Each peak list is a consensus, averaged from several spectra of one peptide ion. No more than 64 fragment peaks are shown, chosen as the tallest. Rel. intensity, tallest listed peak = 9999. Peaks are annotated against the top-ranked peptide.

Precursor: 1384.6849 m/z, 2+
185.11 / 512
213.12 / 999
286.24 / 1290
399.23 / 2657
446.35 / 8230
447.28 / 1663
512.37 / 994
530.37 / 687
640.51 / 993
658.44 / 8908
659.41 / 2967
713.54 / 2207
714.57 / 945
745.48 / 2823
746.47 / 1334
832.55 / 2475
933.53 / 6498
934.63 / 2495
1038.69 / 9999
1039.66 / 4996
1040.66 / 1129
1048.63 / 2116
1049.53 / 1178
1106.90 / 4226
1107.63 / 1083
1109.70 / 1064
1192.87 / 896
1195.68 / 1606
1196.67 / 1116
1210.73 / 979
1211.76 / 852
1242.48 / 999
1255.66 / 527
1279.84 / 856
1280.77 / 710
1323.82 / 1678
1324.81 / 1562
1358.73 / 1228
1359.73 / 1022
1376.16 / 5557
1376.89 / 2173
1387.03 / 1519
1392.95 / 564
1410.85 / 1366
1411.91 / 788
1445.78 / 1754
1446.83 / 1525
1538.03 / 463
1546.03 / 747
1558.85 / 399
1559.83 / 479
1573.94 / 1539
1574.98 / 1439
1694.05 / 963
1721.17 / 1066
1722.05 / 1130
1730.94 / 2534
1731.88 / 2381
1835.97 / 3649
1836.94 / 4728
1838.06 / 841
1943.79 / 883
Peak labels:
y4 446.35
y6 +PD 658.44
y7 +S 745.48
y8 +S 832.55
y9 +T 933.53
y10 +D 1048.63
y11 +F 1195.68
y12 +Y 1358.73
y13 +S 1445.78
y14 +L 1558.85
y16 +AT 1730.94
y20++ 1106.90
y23++ +VGD 1242.48
b3 +TIA 286.24
b7 713.54
b10 +LPD 1038.69
b11 +A 1109.70
b12 +T 1210.73
b13 +L 1323.82
b14 +S 1410.85
b15 +Y 1573.94
b17 +FD 1835.97
y6-H2O 640.51
b14-H2O 1392.95
a15 1546.03
y22++ or b12-H2O 1192.87
precursor-H2O++ 1376.16
y4 isotope 447.28
y6 isotope 659.41
b7 isotope 714.57
y7 isotope 746.47
y9 isotope 934.63
b10 isotope 1039.66
y10 isotope 1049.53
y11 isotope 1196.67
b12 isotope 1211.76
b13 isotope 1324.81
y12 isotope 1359.73
b14 isotope 1411.91
y13 isotope 1446.83
y14 isotope 1559.83
b15 isotope 1574.98
y16 isotope 1731.88
b17 isotope 1836.94
Match: TIAVGDRLPDATLSYFDTSSPDGELK (high)
PTMs: none
Calculated monoisotopic mass: 2767.3552 Da
Share of listed intensity explained: 85%
Bonds covered: 15 of 25

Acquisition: The sample comes from Zea mays. Fragmentation = HCD. Fragments were measured at unit resolution, so match them within 0.5 m/z.